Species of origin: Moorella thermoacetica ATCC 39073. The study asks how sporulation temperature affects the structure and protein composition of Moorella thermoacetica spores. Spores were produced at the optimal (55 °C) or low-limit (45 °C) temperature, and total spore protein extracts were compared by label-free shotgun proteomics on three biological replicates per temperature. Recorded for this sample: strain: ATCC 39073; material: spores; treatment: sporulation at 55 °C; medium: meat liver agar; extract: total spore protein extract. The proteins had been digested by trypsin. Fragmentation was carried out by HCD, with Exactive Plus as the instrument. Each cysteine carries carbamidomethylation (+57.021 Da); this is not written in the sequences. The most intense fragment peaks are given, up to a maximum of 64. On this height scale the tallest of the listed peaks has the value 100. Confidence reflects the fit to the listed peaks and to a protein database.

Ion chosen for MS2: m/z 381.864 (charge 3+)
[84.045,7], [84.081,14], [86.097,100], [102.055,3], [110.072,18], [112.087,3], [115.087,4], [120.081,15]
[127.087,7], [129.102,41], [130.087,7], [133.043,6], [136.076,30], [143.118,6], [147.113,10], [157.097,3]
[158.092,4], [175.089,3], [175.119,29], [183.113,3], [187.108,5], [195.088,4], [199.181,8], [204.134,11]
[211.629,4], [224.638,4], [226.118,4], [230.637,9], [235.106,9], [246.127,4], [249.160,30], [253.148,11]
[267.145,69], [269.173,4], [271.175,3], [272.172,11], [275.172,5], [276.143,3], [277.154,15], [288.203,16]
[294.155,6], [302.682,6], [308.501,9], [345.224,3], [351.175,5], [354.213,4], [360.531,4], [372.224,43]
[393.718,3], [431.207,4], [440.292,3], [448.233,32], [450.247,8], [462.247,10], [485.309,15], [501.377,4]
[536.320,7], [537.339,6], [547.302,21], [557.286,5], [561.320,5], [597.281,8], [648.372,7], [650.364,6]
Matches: {"GVHGVM[+15.9949]VCLR": "99%"}
PTMs: oxidation on M6
Intensity explained: 41%
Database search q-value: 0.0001
Ions assigned:
86.097  L/I immonium
110.072  H immonium
112.087  R-NH3 immonium
129.102  a2
133.043  C(cam) immonium
157.097  b2
158.092  y1-NH3
175.119  y1
271.175  y2-NH3
276.143  b3-H2O
288.203  y2
294.155  b3
351.175  b4
360.531  prec-CH4SO(3+)
431.207  y3-NH3
448.233  y3
450.247  b5
547.302  y4
597.281  b6
Probably mixed in: IYIPAGK, 2+, precursor 381.23. Ions: y1 147.113, y2 204.134, y3 275.172, b2 277.154, y4 372.224, y5 485.309, y6 648.372